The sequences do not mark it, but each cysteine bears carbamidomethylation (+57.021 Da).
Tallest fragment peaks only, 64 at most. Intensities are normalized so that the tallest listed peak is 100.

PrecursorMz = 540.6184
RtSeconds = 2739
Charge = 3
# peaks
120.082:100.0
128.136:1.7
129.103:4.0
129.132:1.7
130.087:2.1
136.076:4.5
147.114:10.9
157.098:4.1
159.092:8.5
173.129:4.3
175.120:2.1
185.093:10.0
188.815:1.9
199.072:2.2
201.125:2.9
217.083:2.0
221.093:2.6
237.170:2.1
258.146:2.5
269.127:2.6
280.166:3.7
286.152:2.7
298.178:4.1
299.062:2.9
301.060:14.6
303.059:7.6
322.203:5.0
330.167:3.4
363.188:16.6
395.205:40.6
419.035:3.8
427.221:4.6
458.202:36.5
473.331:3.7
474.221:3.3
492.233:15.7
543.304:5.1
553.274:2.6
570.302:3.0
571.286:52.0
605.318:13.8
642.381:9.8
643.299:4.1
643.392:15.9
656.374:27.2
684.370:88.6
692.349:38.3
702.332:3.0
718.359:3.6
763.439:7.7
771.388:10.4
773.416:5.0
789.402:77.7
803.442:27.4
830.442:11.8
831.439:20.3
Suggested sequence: ERGDLLFPSIESEK (0.99)
PTMs: none
Chemical formula: C71H114N18O25
Precursor error: +8.1 ppm
Backbone bonds with an ion: 10 of 13
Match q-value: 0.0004
Species: Dictyostelium discoideum
Precursor neutral mass: 1618.833 Da
Order not shown by the fragments: E1-R2, G3-D4, S12-E13
Identified fragments: 120.082 is immonium F, 129.103 is y1-H2O, 130.087 is y1-NH3, 147.114 is y1, 157.098 is int(PS-CO), 173.129 is int(SI-CO), 185.093 is int(PS), 199.072 is int(ES-H2O), 201.125 is int(SI), 217.083 is int(ES), 221.093 is b4-NH3 2+, 258.146 is y2-H2O, 269.127 is b2-NH3, 280.166 is int(PSI-H2O), 286.152 is b2, 298.178 is int(PSI), 330.167 is int(SIE), 363.188 is y3, 395.205 is y7 2+, 427.221 is int(PSIE), 458.202 is b4, 474.221 is y4-H2O, 492.233 is y4, 553.274 is b5-H2O, 571.286 is b5, 605.318 is y5, 643.299 is int(PSIESE), 656.374 is a6, 684.370 is b6, 692.349 is y6, 771.388 is y7-H2O, 789.402 is y7, 803.442 is a7, 831.439 is b7

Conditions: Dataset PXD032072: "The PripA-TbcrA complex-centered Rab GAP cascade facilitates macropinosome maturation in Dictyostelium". The sample material stems from Dictyostelium discoideum. Proteins were digested with trypsin. Fragmentation was carried out by HCD, with Q Exactive as the instrument.